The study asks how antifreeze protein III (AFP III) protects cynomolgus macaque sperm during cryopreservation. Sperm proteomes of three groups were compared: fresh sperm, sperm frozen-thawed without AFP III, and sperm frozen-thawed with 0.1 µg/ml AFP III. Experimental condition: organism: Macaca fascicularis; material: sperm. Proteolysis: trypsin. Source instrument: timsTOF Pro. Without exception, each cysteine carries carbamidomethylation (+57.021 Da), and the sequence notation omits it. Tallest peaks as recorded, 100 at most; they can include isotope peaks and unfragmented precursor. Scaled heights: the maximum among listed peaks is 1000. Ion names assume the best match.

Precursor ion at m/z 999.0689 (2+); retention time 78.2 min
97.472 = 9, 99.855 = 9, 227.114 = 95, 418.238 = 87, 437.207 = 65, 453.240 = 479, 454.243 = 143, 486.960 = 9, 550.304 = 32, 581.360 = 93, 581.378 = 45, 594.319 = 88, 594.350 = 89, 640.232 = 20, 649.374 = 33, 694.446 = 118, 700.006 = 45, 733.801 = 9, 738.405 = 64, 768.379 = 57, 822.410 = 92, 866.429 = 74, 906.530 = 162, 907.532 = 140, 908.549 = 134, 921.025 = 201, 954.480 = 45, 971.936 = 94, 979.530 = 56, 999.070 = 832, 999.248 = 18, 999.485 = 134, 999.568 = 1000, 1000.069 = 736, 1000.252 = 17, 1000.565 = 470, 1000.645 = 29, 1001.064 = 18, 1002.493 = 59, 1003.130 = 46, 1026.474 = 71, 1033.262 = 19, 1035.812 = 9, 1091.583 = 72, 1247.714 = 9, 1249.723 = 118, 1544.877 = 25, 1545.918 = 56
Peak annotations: b5 453.240, b5+i 454.243, b6 550.304, y5 581.378, PQAPVT internal 594.319, b7 649.374, y6 694.446, y8 906.530, y8+i 907.532, y17²⁺ 921.025, prec²⁺ 999.070, prec²⁺+i 999.568, prec²⁺+2i 1000.069, prec²⁺+3i 1000.565, b11 1091.583, y11 1247.714, y14 1544.877
Peptide matches:
#1 VGPQAPVTDLLPDLPVIPR (75%)